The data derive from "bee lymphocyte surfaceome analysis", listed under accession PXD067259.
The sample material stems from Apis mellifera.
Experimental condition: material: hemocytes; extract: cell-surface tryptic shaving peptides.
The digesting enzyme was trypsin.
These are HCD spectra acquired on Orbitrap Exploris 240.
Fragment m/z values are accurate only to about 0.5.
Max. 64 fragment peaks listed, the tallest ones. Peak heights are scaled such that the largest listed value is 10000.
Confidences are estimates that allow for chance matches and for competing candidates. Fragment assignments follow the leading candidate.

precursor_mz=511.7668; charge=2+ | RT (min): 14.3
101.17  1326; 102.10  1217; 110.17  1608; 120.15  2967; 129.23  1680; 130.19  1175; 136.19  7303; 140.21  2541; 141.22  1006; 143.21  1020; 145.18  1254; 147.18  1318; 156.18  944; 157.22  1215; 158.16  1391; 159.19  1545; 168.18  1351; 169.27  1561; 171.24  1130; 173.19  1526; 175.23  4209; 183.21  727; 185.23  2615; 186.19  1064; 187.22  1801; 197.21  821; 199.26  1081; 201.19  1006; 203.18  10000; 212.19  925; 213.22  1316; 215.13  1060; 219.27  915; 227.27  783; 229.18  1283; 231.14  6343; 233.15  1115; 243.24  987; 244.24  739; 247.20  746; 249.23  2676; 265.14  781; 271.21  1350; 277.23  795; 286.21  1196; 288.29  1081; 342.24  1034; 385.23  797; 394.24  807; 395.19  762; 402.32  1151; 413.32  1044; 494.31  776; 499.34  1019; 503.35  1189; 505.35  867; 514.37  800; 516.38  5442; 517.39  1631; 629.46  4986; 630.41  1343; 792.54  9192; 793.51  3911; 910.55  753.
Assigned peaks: y1 +R = 175.23, y2 +L = 288.29, y3 +N = 402.32, y4 +N = 516.38, y5 +I = 629.46, y6 +Y = 792.54, b2 +TE = 231.14, b3 +Y = 394.24, y1-H2O = 157.22, y1-NH3 = 158.16, y2-NH3 = 271.21, y3-NH3 = 385.23, y4-NH3 = 499.34, b2-H2O = 213.22, a2 = 203.18, Y immonium = 136.19, y4 iso1 = 517.39, y5 iso1 = 630.41, y6 iso1 = 793.51
Proposed sequence: TEYINNLR
Confidence in the match: near certain, 99%
Calculated mass: 1021.5193 Da; Share of listed intensity explained: 54%; Cleavages seen: 6 of 7; Protein's organism: Apis mellifera; Measured neutral mass: 1021.519 Da